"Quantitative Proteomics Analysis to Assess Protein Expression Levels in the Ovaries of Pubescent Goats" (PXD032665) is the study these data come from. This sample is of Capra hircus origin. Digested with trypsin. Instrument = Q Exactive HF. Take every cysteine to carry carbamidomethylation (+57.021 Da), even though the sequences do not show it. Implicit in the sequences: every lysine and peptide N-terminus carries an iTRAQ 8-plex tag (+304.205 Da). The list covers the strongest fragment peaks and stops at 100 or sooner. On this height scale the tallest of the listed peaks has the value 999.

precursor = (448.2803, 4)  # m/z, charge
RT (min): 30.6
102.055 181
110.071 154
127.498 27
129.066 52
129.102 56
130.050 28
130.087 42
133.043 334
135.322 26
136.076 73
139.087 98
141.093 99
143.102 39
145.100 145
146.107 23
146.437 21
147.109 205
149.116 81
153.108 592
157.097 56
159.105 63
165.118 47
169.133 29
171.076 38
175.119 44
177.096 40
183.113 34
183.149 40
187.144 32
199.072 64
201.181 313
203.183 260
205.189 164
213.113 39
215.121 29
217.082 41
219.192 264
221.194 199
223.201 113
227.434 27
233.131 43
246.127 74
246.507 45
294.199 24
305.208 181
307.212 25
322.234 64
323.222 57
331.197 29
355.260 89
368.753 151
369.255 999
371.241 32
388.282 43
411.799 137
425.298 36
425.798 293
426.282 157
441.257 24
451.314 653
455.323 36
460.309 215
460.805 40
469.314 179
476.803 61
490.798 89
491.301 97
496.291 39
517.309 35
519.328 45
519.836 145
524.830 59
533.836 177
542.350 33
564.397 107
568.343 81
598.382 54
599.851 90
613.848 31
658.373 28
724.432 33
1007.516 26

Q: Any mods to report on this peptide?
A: No, none to report.

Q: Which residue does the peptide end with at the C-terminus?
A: Lysine (K).

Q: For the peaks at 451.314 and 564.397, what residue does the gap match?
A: The gap is 113.083, which matches leucine or isoleucine (L/I), residue mass 113.084.

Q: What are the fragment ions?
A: [(102.055, "imm(E)"), (133.043, "imm(C(cam))"), (305.208, "cleaved tag"), (369.255, "b1 2+"), (425.798, "b2 2+"), (451.314, "y1"), (460.309, "b3-H2O 2+"), (460.805, "b3-NH3 2+"), (469.314, "b3 2+"), (524.830, "b4-H2O 2+"), (533.836, "b4 2+"), (564.397, "y2"), (613.848, "b5 2+"), (724.432, "y3")]

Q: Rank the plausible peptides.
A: KLSECLK (firm)

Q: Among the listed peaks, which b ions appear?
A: b1, b2, b3, b4 and b5.

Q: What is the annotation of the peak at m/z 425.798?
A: m/z 425.798 is identified as b2 2+, representing the first 2 residues (KL), charge 2+.